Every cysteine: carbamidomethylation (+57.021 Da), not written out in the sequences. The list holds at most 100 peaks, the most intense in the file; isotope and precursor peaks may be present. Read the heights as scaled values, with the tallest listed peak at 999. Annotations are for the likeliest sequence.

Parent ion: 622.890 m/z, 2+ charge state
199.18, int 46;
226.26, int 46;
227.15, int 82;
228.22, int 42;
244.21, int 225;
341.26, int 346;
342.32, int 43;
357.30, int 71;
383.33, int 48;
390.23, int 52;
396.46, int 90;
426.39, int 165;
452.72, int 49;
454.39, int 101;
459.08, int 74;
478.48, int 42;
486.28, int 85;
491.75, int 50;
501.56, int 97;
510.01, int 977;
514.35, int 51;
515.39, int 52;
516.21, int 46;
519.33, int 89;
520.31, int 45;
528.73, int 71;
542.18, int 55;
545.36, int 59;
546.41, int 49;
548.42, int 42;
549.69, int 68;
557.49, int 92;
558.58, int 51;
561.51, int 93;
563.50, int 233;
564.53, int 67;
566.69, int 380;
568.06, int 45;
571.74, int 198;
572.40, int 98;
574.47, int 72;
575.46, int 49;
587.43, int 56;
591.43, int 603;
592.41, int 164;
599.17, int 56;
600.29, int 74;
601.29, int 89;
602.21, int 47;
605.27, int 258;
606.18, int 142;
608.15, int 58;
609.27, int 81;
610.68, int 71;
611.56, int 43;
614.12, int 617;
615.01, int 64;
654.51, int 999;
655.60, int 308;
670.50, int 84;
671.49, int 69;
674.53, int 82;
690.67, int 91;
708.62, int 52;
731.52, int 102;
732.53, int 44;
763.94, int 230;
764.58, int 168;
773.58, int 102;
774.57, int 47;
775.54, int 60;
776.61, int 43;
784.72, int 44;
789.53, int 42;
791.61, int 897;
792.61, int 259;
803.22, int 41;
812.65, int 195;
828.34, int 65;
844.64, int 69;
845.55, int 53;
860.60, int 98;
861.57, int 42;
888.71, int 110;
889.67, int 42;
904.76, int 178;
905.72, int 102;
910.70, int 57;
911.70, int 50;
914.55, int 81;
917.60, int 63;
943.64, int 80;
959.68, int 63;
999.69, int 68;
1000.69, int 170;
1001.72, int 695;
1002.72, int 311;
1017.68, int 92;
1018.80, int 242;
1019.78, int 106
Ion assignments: 654.51 y6, 510.01 y9^2, 791.61 y7, 1001.72 b9, 614.12 precursor-H2O^2, 591.43 b5, 566.69 y10^2, 341.26 b3, 1002.72 b9 13C, 655.60 y6 13C, 792.61 y7 13C, 1018.80 y9, 244.21 y2, 904.76 y8, 1000.69 y9-H2O, 426.39 a4, 592.41 b5 13C, 888.71 b8, 1019.78 y9 13C, 905.72 y8 13C, 773.58 y7-H2O, 454.39 b4, 557.49 y5, 396.46 y7^2, 670.50 b6-H2O, 227.15 b2 or y2-NH3, 574.47 b5-NH3, 357.30 y3, 775.54 b7, 226.26 y2-H2O, 199.18 a2, 889.67 b8 13C
Call: ILNIHPSLLPK - almost certain
Molecular formula: C59H101N15O14
Calculated mass: 1243.7652 Da
Explained intensity: 63%
Bonds covered: 9 of 10
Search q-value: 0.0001
From protein: Phosphoribosylglycinamide formyltransferase (purN, P65897)
Organism: Staphylococcus aureus
Precursor neutral mass: 1243.765 Da

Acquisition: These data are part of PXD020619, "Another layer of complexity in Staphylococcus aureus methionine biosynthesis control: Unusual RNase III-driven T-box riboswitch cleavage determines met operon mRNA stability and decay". Taxonomy: Staphylococcus aureus subsp. aureus str. Newman. Enzymatic digestion was performed using trypsin. Fragmentation technique: CID. Fragment tolerance: 0.5 m/z.